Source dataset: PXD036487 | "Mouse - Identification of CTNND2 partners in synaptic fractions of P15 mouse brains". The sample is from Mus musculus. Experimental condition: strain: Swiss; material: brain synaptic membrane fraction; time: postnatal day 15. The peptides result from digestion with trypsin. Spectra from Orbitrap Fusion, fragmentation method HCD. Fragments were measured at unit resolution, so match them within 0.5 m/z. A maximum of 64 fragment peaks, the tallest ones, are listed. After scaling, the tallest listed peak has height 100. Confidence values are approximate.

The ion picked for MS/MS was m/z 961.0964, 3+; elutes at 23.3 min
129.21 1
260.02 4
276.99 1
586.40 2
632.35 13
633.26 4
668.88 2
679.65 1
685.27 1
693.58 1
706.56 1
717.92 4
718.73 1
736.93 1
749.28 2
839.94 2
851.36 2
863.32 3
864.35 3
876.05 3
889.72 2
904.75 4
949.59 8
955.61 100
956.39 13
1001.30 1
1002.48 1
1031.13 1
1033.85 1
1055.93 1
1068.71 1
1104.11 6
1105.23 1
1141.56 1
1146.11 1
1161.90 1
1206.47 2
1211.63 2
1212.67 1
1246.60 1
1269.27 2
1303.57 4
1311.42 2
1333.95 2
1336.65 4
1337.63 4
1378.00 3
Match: QSEDTNPESKESDTKNEVNGTSEDIK
P(correct): 0.90
PTMs: none
Elemental formula: C114H185N33O54
Monoisotopic mass: 2880.2745 Da
Precursor mass error: -2.5 ppm
Explained intensity: 17%
Bonds covered: 7 of 25
From protein: Luc7-like protein 3 (Luc7l3, Q5SUF2)
Residues: 399-424
Precursor neutral mass: 2880.267 Da
Order not fixed by the main ion series: Q1-S2, E3-D4, T5-N6, P7-S9, K10-D13, T14-V18, N19-D24, I25-K26
Fragment matches: y2 (260.02) | y8 (863.32) | y13++ (717.92) | y17+++ (632.35) | y20++ (1104.11) | y22++ (1211.63) | y24++ (1333.95) | y24+++ (889.72) | b24++ (1311.42)